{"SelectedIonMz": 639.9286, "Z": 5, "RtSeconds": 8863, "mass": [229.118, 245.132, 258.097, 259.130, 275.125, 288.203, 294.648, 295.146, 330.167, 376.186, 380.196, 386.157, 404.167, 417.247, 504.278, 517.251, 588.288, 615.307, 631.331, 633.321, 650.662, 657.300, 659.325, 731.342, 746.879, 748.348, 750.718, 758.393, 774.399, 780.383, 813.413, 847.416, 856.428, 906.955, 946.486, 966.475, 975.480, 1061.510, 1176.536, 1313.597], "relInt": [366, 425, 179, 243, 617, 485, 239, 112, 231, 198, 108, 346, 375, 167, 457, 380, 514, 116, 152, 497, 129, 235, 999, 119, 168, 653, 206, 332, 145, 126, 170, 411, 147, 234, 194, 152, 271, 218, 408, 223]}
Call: HHELAAVVEFIHTATLLHDDVVDESELR [0.99]
Molecular formula: C141H219N39O46
Monoisotopic mass: 3194.5996 Da
Error: +2.2 ppm
Bonds covered: 20 of 27
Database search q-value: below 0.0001
Protein: Octaprenyl diphosphate synthase (ispB, Q1LIP7)
Location: 69-96
Taxon: Cupriavidus metallidurans
Measured neutral mass: 3194.607 Da
Order not fixed by the main ion series: E9-I11, A14-L17, L27-R28
Matched peaks: 659.33 is b6, 748.35 is y6, 275.13 is b2, 588.29 is b5, 633.32 is y5, 288.20 is y2, 504.28 is y4, 847.42 is y7, 1176.54 is y10, 517.25 is b4, 404.17 is b3, 229.12 is int VE, 386.16 is b3-H2O, 758.39 is b7, 975.48 is y17(2+), 259.13 is b4(2+), 294.65 is b5(2+), 657.30 is y11(2+), 906.96 is y16(2+), 330.17 is b6(2+), 1313.60 is y11, 1061.51 is y9, 750.72 is b20(3+), 376.19 is int VEF, 946.49 is y8, 813.41 is y21(3+), 417.25 is y3, 631.33 is a6, 966.48 is y17-H2O(2+), 856.43 is y15(2+), 650.66 is y17(3+), 780.38 is y20(3+), 615.31 is y5-H2O

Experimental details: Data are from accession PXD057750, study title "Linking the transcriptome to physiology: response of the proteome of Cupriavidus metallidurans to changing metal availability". The origin of the sample is Cupriavidus metallidurans CH34. Protein cleavage by trypsin. Run on Orbitrap Exploris 480, fragmented with HCD.